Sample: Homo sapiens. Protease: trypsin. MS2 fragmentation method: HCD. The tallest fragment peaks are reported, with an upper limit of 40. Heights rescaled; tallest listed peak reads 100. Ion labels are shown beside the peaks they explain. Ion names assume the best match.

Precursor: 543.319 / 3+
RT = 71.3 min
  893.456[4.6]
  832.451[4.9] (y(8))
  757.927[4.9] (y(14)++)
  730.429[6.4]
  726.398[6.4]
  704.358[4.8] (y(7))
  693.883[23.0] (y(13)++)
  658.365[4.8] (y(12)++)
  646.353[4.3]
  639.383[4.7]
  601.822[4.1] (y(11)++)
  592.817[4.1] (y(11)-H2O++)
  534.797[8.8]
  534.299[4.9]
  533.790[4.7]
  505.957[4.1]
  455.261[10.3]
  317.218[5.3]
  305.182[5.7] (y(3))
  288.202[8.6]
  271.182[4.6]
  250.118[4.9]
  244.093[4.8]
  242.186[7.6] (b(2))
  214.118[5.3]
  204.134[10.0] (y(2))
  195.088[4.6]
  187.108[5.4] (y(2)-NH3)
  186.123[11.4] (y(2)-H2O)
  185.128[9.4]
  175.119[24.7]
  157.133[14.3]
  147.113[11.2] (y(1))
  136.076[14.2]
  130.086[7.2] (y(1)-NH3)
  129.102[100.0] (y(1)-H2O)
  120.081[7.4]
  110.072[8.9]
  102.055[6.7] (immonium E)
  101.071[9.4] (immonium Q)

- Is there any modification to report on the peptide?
  No, there is none to report.

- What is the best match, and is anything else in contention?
  LKAIEQLKEQAATGK, probability 0.99

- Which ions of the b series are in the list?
  b2.

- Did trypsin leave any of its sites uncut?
  2: after K2 and K8.

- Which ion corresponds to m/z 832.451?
  m/z 832.451 is labelled y(8), which refers to the last 8 residues (KEQAATGK), charge 1+.

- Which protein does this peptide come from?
  Eukaryotic translation initiation factor 2A (EIF2A, Q9BY44), residues 544 to 558.